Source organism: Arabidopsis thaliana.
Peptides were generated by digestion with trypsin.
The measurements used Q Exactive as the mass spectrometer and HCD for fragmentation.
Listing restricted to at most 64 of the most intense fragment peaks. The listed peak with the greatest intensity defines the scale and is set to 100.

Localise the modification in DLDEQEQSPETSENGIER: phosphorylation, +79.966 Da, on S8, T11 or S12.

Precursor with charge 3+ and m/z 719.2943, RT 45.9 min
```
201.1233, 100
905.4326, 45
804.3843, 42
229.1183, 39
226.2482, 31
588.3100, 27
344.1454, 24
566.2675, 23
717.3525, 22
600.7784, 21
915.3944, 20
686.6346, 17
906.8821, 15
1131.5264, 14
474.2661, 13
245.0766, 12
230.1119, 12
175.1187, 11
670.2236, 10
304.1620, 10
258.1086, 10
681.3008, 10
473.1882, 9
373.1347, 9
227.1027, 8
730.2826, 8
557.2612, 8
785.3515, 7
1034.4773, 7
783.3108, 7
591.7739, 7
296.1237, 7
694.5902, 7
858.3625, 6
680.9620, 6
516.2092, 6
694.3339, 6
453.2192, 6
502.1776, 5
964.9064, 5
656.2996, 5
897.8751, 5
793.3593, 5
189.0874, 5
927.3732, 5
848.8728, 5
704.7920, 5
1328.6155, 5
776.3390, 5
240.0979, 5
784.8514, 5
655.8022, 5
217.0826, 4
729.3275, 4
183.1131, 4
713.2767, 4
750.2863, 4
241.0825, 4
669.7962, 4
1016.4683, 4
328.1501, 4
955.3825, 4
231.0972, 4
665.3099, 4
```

Take y10²⁺ at 566.2675, y8 at 905.4326 and y10 at 1131.5264: this evidence fits S8 and not T11. The ions y10²⁺ at 566.2675, y7 at 804.3843 and y8 at 905.4326 fit S8 and not S12. The modification is on S8: DLDEQEQS[Phospho]PETSENGIER.

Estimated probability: 99%
Annotation: 201.1233: a2 | 905.4326: y8 | 804.3843: y7 | 229.1183: b2 | 588.3100: y5 | 344.1454: b3 | 566.2675: y10²⁺ | 717.3525: y6 | 600.7784: y11-H3PO4²⁺ | 915.3944: y16-H3PO4²⁺ | 686.6346: precursor-H3PO4³⁺ | 1131.5264: y10 | 474.2661: y4 | 245.0766: internal-DE | 230.1119: internal-EQ-CO | 175.1187: y1 | 304.1620: y2 | 258.1086: internal-EQ | 473.1882: b4 | 373.1347: internal-DEQ | 227.1027: internal-PE | 730.2826: b6 | 557.2612: y10-H2O²⁺ | 1034.4773: y9 | 453.2192: y8²⁺ | 502.1776: internal-DEQE | 793.3593: y14-H3PO4²⁺ | 189.0874: internal-TS | 927.3732: b8-H3PO4 | 704.7920: y12-H2O²⁺ | 1328.6155: y12-H3PO4 | 240.0979: internal-EQ-H2O | 217.0826: internal-SE | 729.3275: y13-H3PO4²⁺ | 1016.4683: y9-H2O | 328.1501: internal-PET | 955.3825: y16-H2O²⁺ | 231.0972: internal-ET